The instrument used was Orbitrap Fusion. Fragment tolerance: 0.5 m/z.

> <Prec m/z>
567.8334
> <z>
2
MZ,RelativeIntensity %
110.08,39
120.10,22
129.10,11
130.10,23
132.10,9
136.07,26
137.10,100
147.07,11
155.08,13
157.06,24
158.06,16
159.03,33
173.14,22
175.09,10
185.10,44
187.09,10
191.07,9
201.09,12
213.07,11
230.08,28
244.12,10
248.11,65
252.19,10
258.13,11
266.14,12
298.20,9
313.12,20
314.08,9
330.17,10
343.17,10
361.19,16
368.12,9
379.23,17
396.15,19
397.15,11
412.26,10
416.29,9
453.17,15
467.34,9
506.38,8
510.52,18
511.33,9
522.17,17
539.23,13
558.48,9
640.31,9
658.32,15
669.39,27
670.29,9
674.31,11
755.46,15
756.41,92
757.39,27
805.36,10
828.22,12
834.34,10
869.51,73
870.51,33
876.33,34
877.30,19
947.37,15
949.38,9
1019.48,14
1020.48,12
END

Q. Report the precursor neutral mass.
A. Applying (m/z − 1.00728) × 2 yields 1133.652 Da.

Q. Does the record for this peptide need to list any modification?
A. The answer is yes: a heavy SILAC label on K2 and a heavy SILAC label on R10.

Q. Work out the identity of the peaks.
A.
mz,ion
185.10,y1
298.20,y2
412.26,y3
511.33,y4
669.39,y6
756.41,y7
869.51,y8
266.14,b2
379.23,b3
248.11,b2-H2O
361.19,b3-H2O
670.29,y6 isotope
757.39,y7 isotope
870.51,y8 isotope

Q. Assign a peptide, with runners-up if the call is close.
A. EK[Label:13C(6)15N(2)]ISGTVNIR[Label:13C(6)15N(4)]
Certainty: almost certain

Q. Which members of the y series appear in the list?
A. y1, y2, y3, y4, y6, y7 and y8.

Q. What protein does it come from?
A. Threonine--tRNA ligase 1, cytoplasmic (TARS1, P26639), residues 680 to 689.

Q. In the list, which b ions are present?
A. b2 and b3.

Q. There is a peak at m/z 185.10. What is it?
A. The ion y1 accounts for m/z 185.10: the last residue (R), charge 1+.